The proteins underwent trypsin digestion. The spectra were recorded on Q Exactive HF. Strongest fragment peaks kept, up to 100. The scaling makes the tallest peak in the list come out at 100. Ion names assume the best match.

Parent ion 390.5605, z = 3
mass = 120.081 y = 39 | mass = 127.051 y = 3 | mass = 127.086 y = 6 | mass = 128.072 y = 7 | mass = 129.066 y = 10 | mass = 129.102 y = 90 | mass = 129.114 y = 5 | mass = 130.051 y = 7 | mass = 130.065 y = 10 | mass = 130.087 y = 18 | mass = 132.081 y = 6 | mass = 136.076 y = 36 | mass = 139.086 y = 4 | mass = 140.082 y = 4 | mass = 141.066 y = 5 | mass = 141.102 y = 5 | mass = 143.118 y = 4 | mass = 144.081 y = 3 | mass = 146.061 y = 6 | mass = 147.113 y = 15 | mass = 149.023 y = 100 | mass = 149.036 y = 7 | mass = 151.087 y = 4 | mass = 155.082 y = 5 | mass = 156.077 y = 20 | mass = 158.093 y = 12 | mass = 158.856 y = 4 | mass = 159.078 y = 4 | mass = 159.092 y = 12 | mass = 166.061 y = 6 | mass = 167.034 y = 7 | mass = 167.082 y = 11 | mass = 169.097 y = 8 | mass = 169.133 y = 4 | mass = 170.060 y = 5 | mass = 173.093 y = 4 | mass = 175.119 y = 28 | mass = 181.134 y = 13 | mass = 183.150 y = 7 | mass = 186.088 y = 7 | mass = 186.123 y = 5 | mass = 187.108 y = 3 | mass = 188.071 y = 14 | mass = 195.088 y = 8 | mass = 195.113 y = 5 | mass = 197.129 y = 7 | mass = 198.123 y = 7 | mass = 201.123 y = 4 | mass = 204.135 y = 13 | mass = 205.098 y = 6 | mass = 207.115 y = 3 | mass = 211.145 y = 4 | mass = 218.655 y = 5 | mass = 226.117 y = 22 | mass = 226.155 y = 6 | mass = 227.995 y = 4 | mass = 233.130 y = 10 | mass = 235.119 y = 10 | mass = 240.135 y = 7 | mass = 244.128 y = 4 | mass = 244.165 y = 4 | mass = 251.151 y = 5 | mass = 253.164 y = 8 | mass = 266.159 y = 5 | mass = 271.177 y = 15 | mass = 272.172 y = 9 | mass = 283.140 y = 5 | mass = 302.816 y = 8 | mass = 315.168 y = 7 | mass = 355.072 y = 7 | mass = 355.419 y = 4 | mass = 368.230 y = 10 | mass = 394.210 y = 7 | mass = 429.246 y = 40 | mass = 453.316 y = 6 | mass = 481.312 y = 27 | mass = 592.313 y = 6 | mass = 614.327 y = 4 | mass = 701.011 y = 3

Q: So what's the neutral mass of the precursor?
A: With 1.00728 as the proton mass, (m/z − 1.00728) × 3 = 1168.660 Da.

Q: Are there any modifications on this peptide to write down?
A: No, none to report.

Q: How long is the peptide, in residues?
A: It has 11 residues.

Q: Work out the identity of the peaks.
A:
m/z 127.086: b3-H2O^2
m/z 129.102: y1-H2O
m/z 130.087: y1-NH3
m/z 136.076: Imm-Y
m/z 147.113: y1
m/z 186.123: y2-H2O
m/z 187.108: y2-NH3
m/z 204.135: y2
m/z 240.135: int(AAP)
m/z 253.164: b3-H2O
m/z 271.177: b3
m/z 283.140: int(PQG)
m/z 315.168: y3-NH3
m/z 368.230: b4
m/z 429.246: y4
m/z 453.316: a5
m/z 481.312: b5
m/z 592.313: y5

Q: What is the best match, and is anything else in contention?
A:
  KAAPLPYPQGK, confident, 99%